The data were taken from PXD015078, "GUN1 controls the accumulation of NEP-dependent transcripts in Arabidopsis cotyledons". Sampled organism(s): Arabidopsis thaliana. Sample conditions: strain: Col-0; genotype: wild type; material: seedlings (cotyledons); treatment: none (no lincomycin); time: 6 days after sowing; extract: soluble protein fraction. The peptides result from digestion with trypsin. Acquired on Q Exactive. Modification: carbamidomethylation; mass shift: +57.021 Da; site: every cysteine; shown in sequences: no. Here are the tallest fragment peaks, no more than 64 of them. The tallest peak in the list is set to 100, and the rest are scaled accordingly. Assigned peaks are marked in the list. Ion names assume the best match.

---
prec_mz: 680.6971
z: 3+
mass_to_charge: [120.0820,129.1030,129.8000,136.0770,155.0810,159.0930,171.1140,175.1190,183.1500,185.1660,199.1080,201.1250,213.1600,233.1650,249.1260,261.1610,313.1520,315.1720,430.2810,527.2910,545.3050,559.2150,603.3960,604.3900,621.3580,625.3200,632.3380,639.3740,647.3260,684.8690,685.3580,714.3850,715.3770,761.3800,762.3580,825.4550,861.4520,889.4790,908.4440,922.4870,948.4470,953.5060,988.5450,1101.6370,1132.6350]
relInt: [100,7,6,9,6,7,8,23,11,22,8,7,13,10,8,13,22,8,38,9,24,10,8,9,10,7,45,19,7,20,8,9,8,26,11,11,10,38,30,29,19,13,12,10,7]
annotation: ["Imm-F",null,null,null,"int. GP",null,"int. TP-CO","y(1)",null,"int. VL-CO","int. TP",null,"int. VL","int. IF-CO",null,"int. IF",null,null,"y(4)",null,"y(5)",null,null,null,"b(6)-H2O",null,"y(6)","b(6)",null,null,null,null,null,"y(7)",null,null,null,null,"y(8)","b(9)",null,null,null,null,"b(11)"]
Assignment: VPVLETPEGPIFESN[Deamidated]AIAR
Confidence: probable
Modified residues: deamidation on N15; Monoisotopic mass: 2039.0575 Da; Bond coverage: 8 of 18; Observed mass: 2039.069 Da; Residues the ladder does not order: V1-T6, P7-G9, P10-I11, A16-A18